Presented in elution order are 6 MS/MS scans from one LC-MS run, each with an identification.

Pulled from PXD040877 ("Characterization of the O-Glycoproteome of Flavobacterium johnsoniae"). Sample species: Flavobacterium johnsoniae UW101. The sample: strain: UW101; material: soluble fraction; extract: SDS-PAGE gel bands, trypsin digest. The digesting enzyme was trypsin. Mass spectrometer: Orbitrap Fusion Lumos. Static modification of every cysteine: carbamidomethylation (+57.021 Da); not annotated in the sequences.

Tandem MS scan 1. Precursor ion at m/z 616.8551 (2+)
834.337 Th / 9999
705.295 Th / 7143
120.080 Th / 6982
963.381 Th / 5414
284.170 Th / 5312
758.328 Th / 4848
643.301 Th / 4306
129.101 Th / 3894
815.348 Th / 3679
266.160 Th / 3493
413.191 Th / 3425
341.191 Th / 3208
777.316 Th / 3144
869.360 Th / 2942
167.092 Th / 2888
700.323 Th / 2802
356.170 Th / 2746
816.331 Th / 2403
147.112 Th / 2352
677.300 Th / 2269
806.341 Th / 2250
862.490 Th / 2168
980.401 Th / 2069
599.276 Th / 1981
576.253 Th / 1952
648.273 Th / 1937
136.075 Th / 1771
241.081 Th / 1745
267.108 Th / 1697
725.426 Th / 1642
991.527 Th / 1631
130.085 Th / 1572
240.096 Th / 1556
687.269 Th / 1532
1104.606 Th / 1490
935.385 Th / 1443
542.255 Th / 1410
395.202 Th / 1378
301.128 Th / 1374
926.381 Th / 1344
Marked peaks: y(1) +K (147.11) | y(2) +H (284.17) | y(6) (725.43) | y(7) +H (862.49) | y(8) +E (991.53) | y(9) +L (1104.61) | y(1)-18 (129.10) | y(1)-17 (130.09) | y(2)-18 (266.16)
ID: KLEHLQISHK (prob. 0.90)
Monoisotopic mass: 1231.7037 Da | Explained intensity: 20% | Species: Flavobacterium johnsoniae | Order not fixed by the main ion series: L5-S8

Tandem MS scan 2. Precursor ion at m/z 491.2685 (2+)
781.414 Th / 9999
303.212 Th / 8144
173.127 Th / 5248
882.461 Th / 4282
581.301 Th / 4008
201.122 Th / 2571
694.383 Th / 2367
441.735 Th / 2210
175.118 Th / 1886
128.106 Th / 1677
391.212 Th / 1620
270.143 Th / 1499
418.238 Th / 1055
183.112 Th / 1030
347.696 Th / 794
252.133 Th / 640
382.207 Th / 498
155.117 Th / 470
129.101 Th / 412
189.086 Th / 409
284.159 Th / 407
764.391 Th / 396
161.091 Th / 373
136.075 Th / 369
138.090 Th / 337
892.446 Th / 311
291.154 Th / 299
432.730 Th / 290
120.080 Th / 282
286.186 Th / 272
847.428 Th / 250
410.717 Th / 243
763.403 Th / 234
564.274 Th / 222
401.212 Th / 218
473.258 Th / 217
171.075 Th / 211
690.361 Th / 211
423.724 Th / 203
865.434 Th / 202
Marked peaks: y(1) +R (175.12) | y(2) +K (303.21) | y(3) +D (418.24) | y(4) +Y (581.30) | y(4)^2 (291.15) | y(5) +L (694.38) | y(5)^2 (347.70) | y(6) +S (781.41) | y(6)^2 (391.21) | y(7) +T (882.46) | y(7)^2 (441.74) | b(2) +VT (201.12) | y(2)-17 (286.19) | y(3)-17 (401.21) | y(4)-17 (564.27) | y(6)-18 (763.40) | y(6)-17 (764.39) | y(6)-18^2 (382.21) | y(7)-17 (865.43) | y(7)-18^2 (432.73) | b(2)-18 (183.11) | b(3)-18 (270.14) | a(2) (173.13) | internal-TS-28 (161.09) | internal-TS-18 (171.08) | internal-TS (189.09) | Y immonium (136.08)
ID: VTSLYDKR (prob. 0.99)
Monoisotopic mass: 980.5291 Da | Explained intensity: 90% | Species: Flavobacterium johnsoniae | Order not fixed by the main ion series: none

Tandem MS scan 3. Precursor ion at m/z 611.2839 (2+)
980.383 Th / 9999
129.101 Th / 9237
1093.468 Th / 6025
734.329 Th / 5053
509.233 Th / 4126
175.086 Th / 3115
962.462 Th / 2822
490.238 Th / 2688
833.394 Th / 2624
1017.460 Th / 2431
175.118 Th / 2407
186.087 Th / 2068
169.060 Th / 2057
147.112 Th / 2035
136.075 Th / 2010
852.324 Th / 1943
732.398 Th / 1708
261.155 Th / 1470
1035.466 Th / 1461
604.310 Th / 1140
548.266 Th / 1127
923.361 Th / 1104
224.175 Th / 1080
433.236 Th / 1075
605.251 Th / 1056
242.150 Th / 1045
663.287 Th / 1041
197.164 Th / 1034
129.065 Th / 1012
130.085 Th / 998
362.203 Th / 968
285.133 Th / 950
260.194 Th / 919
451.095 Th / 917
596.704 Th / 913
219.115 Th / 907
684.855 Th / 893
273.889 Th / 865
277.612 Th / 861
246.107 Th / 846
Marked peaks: y(1) +R (175.12) | y(3) +WE (490.24) | y(6) +SCD (852.32) | y(7) +A (923.36) | y(8) +G (980.38) | y(9) +L (1093.47) | b(2)-18 (224.18) | internal-LGA (242.15)
ID: KLGASCDWER (prob. 0.99)
Monoisotopic mass: 1220.5608 Da | Explained intensity: 31% | Species: Flavobacterium johnsoniae | Order not fixed by the main ion series: S5-D7, W8-E9

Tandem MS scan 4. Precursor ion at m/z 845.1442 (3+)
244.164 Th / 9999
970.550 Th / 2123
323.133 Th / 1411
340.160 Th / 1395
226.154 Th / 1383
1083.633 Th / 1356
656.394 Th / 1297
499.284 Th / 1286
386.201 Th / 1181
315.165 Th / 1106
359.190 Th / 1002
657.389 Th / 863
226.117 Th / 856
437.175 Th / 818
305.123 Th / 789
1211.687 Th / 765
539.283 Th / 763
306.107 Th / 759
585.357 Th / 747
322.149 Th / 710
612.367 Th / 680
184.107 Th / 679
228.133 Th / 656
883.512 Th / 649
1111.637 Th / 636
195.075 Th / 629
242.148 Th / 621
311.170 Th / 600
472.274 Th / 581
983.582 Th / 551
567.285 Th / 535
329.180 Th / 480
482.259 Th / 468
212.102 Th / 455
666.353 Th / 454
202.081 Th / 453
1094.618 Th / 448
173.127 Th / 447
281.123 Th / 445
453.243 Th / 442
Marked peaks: y(2) +PK (244.16) | y(3) +D (359.19) | y(4) +I (472.27) | y(5) +L (585.36) | y(6) +A (656.39) | y(8) +NI (883.51) | y(9) +S (970.55) | y(10) +I (1083.63) | y(11) +Q (1211.69) | b(2) +NP (212.10) | b(3) +Q (340.16) | b(6) +GGI (567.29) | b(7) +V (666.35) | y(2)-18 (226.15) | b(2)-17 (195.08) | b(3)-18 (322.15) | b(3)-17 (323.13) | b(5)-17 (437.18) | a(2) (184.11) | internal-SN (202.08) | internal-PQ (226.12) | internal-NI (228.13) | internal-IQ (242.15) | internal-KEA-18 (311.17) | internal-ISN (315.17) | internal-KEA (329.18) | internal-SNIA (386.20) | internal-PQGGI (453.24)
ID: NPQGGIVKKEASIQISNIALIDPK (prob. 0.99)
Monoisotopic mass: 2532.4275 Da | Explained intensity: 80% | Species: Flavobacterium johnsoniae | Order not fixed by the main ion series: N1-P2, G4-I6, K8-I13, N17-I18, P23-K24

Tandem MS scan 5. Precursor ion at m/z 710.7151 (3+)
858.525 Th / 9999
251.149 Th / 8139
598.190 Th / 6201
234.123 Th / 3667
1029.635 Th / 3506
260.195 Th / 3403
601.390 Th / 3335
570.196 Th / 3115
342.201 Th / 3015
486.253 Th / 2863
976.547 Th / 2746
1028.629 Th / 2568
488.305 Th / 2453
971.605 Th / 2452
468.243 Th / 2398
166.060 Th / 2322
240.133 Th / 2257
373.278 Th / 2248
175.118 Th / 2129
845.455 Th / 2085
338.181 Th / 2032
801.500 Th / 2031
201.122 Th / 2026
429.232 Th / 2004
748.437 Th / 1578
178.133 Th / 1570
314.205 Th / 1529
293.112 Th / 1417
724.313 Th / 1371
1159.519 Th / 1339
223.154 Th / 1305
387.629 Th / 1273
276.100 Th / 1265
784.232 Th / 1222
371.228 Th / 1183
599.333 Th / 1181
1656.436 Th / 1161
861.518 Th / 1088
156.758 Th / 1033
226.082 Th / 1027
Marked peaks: y(2) +LK (260.20) | y(3) +I (373.28) | y(4) +D (488.31) | y(5) +L (601.39) | y(7) +SL (801.50) | y(8) +G (858.53) | y(9) +L (971.61) | y(10) +G (1028.63) | b(2) +LH (251.15) | b(3) +S (338.18) | a(2) (223.15) | internal-SL (201.12) | internal-YE (293.11) | internal-SLL (314.21) | internal-LLD (342.20) | internal-LGSL (371.23) | internal-SLLD (429.23)
ID: LHSKYETDQGLGSLLDILK (prob. 0.99)
Monoisotopic mass: 2129.1368 Da | Explained intensity: 51% | Species: Flavobacterium johnsoniae | Order not fixed by the main ion series: L1-H2, K4-Q9, S13-L14, L18-K19

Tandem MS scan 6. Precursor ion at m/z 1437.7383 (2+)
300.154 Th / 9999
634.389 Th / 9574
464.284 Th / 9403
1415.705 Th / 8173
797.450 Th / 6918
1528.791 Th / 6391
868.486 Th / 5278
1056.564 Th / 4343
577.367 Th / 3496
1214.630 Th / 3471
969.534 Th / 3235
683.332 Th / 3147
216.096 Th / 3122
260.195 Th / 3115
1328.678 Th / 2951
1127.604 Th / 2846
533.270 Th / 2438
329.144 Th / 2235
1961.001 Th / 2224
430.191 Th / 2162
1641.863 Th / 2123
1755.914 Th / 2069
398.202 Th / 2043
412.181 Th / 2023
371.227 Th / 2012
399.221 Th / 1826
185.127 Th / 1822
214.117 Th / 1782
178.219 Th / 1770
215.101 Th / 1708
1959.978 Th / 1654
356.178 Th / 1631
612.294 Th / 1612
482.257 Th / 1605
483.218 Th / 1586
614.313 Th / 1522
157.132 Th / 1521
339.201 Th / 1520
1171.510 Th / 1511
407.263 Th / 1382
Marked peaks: y(2) +IK (260.20) | y(3) +F (407.26) | y(4) +G (464.28) | y(5) +L (577.37) | y(6) +G (634.39) | y(7) +Y (797.45) | y(8) +A (868.49) | y(9) +T (969.53) | y(10) +S (1056.56) | y(11) +A (1127.60) | y(12) +S (1214.63) | y(13) +N (1328.68) | y(14) +S (1415.71) | y(15) +L (1528.79) | y(16) +I (1641.86) | y(17) +N (1755.91) | b(2) +AI (185.13) | b(3) +D (300.15) | b(4) +V (399.22) | b(6) +NT (614.31) | b(7)-18 (683.33) | a(2) (157.13) | a(4) (371.23) | internal-VN (214.12) | internal-DV (215.10) | internal-NT (216.10) | internal-DVN (329.14) | internal-DVNT (430.19)
ID: AIDVNTSITGFNILSNSASTAYGLGFIK (prob. 0.99)
Monoisotopic mass: 2873.4811 Da | Explained intensity: 83% | Species: Flavobacterium johnsoniae | Order not fixed by the main ion series: A1-I2, N5-T6, S7-F11, I27-K28